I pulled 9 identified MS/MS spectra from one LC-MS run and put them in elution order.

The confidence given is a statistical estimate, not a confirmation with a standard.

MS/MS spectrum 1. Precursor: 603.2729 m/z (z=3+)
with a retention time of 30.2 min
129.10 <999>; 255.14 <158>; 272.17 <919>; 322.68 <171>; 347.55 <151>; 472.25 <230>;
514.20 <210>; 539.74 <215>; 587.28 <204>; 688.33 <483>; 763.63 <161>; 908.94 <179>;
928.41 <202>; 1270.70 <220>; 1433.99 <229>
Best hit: KEEEEAEM(ox)KTDAEPR
How sure: fairly high
Peak labels: 255.14 y2-NH3+, 272.17 y2+, 472.25 y4+, 587.28 y5+, 688.33 y6+

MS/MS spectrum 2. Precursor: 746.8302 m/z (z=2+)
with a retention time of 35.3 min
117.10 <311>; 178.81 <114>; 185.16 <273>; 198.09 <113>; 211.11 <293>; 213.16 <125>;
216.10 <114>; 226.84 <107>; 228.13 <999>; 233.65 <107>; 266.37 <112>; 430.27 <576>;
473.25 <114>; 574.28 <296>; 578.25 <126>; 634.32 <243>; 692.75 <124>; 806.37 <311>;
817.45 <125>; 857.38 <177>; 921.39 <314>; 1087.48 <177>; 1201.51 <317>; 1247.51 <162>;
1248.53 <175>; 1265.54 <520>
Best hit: VQNTEDGDGM(ox)PSVK
How sure: fairly high
Peak labels: 198.09 int NT-H2O, 211.11 b2-NH3+, 216.10 int NT, 228.13 b2+, 430.27 y4+, 634.32 y6+, 806.37 y8+, 921.39 y9+, 1247.51 b12+, 1248.53 y12-NH3+, 1265.54 y12+

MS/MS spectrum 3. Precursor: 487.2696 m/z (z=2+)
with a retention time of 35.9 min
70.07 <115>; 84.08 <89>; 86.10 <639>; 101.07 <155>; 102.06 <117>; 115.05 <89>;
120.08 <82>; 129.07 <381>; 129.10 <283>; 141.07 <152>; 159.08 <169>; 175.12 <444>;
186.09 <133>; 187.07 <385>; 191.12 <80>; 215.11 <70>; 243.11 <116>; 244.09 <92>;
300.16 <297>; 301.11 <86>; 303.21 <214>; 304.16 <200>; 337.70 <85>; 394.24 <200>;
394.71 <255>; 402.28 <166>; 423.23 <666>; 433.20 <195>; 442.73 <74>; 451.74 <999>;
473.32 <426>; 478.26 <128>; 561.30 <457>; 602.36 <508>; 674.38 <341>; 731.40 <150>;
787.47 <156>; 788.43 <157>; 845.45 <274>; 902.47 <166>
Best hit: GELLKEER
How sure: high
Peak labels: 84.08 imm(K-NH3), 86.10 imm(L/I), 102.06 imm(E), 159.08 a2+, 175.12 y1+, 187.07 b2+, 300.16 b3+, 304.16 y2+, 337.70 y5++, 394.24 y6++, 433.20 y3+, 561.30 y4+, 674.38 y5+, 787.47 y6+

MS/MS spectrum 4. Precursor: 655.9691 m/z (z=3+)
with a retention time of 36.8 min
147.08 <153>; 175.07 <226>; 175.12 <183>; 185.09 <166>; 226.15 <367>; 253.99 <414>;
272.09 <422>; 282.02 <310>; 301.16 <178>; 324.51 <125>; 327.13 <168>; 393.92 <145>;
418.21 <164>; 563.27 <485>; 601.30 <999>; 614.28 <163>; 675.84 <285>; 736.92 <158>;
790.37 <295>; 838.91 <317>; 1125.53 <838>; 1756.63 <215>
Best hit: SSDPDNPKPPQSDPQSNR
How sure: fairly high
Peak labels: 147.08 a2+, 175.07 b2+, 175.12 y1+, 226.15 int PK, 272.09 b3-H2O+, 301.16 y5++, 327.13 int PDN, 563.27 y10++, 601.30 y5+, 675.84 y12++, 790.37 y14++, 838.91 y15++, 1125.53 y10+

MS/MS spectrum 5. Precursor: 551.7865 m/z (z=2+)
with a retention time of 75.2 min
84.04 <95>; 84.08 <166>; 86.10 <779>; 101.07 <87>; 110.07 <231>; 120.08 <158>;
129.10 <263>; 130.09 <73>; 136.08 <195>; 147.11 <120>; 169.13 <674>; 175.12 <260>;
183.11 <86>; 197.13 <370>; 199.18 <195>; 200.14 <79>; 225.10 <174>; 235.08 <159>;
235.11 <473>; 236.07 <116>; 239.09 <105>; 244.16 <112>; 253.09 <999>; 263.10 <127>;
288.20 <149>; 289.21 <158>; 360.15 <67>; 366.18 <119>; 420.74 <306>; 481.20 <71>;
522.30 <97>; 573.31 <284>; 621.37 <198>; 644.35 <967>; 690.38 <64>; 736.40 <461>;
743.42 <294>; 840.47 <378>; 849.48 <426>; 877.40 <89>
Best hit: DFPVAGNNIR
How sure: high
Peak labels: 86.10 imm(L/I), 120.08 imm(F), 169.13 int PV-CO, 175.12 y1+, 197.13 int PV, 235.11 a2+, 263.10 b2+, 288.20 y2+, 360.15 b3+, 420.74 y8++, 573.31 y5+, 644.35 y6+, 743.42 y7+, 840.47 y8+

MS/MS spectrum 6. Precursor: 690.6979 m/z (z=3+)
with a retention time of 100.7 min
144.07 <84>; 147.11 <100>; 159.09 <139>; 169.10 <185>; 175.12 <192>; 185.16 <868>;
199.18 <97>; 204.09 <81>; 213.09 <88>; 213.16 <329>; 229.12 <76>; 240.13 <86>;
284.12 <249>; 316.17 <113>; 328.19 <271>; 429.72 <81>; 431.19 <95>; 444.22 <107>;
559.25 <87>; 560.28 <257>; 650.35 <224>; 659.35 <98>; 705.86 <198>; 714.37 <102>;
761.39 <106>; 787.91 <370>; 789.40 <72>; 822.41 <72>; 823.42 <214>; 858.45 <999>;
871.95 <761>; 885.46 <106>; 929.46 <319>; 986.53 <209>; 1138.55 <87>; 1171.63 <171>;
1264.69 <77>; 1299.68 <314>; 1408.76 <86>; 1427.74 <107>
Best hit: VLDPAFQGAGQKPGTEIWR
How sure: high
Peak labels: 159.09 imm(W), 169.10 int PA, 175.12 y1+, 185.16 a2+, 213.09 int DP, 213.16 b2+, 229.12 int LD, 284.12 int DPA, 316.17 int PAF, 328.19 b3+, 429.72 y7++, 431.19 int DPAF, 444.22 int PAFQ, 650.35 y12++, 705.86 y13-NH3++, 714.37 y13++, 761.39 y6+, 787.91 y14++, 823.42 y15++, 858.45 y7+, 871.95 y16++, 929.46 y17++, 986.53 y8+, 1171.63 y10+, 1299.68 y12+, 1427.74 y13+

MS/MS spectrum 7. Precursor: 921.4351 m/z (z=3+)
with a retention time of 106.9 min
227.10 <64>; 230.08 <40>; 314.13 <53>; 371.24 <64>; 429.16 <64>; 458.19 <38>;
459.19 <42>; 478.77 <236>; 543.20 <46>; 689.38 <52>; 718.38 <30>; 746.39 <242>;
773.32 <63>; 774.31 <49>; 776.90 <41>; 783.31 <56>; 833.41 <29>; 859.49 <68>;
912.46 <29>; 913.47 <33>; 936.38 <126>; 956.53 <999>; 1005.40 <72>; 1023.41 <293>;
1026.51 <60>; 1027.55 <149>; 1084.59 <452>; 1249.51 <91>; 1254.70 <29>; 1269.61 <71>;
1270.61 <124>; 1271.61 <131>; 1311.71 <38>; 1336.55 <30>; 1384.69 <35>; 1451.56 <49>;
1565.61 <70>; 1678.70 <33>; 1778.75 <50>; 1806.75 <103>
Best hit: NDSGRNEYSPESDGGLGAPLGGNFPVR
How sure: high
Peak labels: 227.10 int PE, 230.08 b2+, 314.13 int SPE, 371.24 y3+, 429.16 int PESD, 478.77 y9++, 543.20 int PESDGG, 689.38 y6+, 746.39 y7+, 773.32 b7+, 774.31 b15-H2O++, 783.31 b15++, 936.38 b8+, 956.53 y9+, 1005.40 b9-H2O+, 1023.41 b9+, 1084.59 y11+, 1249.51 b11+, 1254.70 y13+, 1311.71 y14+, 1451.56 b13+, 1565.61 b15+, 1678.70 b16+, 1778.75 a18+, 1806.75 b18+

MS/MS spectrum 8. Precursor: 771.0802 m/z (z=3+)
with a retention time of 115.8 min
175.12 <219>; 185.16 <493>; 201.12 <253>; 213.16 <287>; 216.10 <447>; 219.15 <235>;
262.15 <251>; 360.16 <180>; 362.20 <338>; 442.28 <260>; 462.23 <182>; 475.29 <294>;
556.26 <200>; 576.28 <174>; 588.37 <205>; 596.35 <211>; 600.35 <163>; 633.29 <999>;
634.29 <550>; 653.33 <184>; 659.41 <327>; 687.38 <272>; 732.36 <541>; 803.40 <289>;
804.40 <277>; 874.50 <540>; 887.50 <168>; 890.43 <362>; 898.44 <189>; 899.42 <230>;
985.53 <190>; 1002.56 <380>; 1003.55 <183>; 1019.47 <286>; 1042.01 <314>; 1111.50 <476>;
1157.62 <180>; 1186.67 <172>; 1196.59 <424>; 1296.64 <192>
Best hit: GSSQITSVHDIAIQSQALLNTK
How sure: fairly high
Peak labels: 360.16 b4+, 362.20 y3+, 475.29 y4+, 588.37 y5+, 659.41 y6+, 874.50 y8+, 985.53 y9-NH3+, 1002.56 y9+, 1186.67 y11+, 1196.59 b12+

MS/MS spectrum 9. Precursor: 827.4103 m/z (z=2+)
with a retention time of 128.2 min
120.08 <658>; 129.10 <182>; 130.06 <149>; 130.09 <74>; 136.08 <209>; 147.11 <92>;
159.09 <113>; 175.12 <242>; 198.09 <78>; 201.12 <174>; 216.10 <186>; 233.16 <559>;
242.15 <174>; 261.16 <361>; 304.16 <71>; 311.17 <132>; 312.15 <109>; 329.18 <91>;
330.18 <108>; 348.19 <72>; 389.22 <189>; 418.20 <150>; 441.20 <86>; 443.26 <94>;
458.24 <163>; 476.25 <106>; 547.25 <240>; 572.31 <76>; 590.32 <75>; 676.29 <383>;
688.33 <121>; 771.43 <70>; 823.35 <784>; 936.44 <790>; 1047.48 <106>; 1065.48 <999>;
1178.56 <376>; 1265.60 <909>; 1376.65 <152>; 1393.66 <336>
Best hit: FLQSLELFEENER
How sure: high
Peak labels: 120.08 imm(F), 175.12 y1+, 198.09 int QS-H2O, 201.12 int SL, 216.10 int QS, 233.16 a2+, 242.15 int LQ, 261.16 b2+, 304.16 y2+, 311.17 int LQS-H2O, 329.18 int LQS, 389.22 b3+, 418.20 y3+, 458.24 b4-H2O+, 476.25 b4+, 547.25 y4+, 572.31 b5-NH3+, 676.29 y5+, 688.33 y11-H2O++, 823.35 y6+, 936.44 y7+, 1047.48 y8-H2O+, 1065.48 y8+, 1178.56 y9+, 1265.60 y10+, 1376.65 y11-NH3+, 1393.66 y11+

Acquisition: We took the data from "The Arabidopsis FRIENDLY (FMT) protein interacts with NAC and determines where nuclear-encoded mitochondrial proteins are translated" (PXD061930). The sample comes from Arabidopsis thaliana. The digesting enzyme was trypsin. Run on Q Exactive Plus.